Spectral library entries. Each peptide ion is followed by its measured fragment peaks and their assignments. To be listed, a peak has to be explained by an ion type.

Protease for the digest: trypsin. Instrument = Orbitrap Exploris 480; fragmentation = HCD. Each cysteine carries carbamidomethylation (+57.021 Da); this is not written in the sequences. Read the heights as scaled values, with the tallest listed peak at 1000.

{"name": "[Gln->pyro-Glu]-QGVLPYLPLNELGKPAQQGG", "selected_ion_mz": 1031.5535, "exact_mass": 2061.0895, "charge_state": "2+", "x": [243.13, 261.12, 353.22, 374.21, 381.21, 478.27, 557.27, 567.31, 613.33, 641.33, 685.37, 742.39, 754.42, 855.48, 967.51, 1098.56, 1291.66, 1308.69, 1421.78, 1681.90], "int": [89, 409, 102, 322, 296, 197, 367, 103, 252, 301, 90, 186, 130, 110, 57, 96, 115, 1000, 191, 88], "ann": ["int(EL)", "y3+", "a4+", "int(LPY)", "b4+", "b5+", "y6+", "int(PLNEL)", "a6+", "b6+", "y7+", "y8+", "b7+", "y9+", "y19-NH3++", "y11+", "y13-NH3+", "y13+", "y14+", "y16+"]}
Confidence: near certain, 99%

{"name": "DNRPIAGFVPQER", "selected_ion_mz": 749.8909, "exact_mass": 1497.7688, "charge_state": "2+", "x": [175.12, 185.13, 386.18, 512.25, 529.27, 654.33, 692.38, 740.88, 741.38, 832.43, 903.47, 970.50, 1113.61, 1324.66], "int": [247, 36, 176, 62, 57, 37, 1000, 74, 101, 48, 39, 132, 298, 82], "ann": ["y1+", "int(IA)", "b3+", "y4-NH3+", "y4+", "b12-NH3++", "y12++", "prec-H2O++", "prec-NH3++", "y7+", "y8+", "b9+", "y10+", "b12+"]}
Confidence: near certain, 99%

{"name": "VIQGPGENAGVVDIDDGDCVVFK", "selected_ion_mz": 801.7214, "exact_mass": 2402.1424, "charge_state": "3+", "x": [101.07, 120.08, 129.10, 147.11, 185.17, 213.16, 214.15, 215.10, 242.15, 294.18, 393.25, 652.34, 824.40, 923.46, 939.41, 1005.49, 1022.52, 1054.45, 1167.53, 1282.56, 1381.63], "int": [218, 348, 385, 372, 185, 207, 257, 181, 231, 435, 189, 178, 356, 547, 273, 208, 508, 1000, 198, 531, 231], "ann": ["imm Q", "imm F", "y1-H2O+", "y1+", "a2+", "b2+", "int(IQ-CO)", "int(VD)", "int(IQ)", "y2+", "y3+", "y5+", "y7+", "b10+", "y8+", "b11-NH3+", "b11+", "y9+", "y10+", "y11+", "y12+"]}
Confidence: near certain, 99%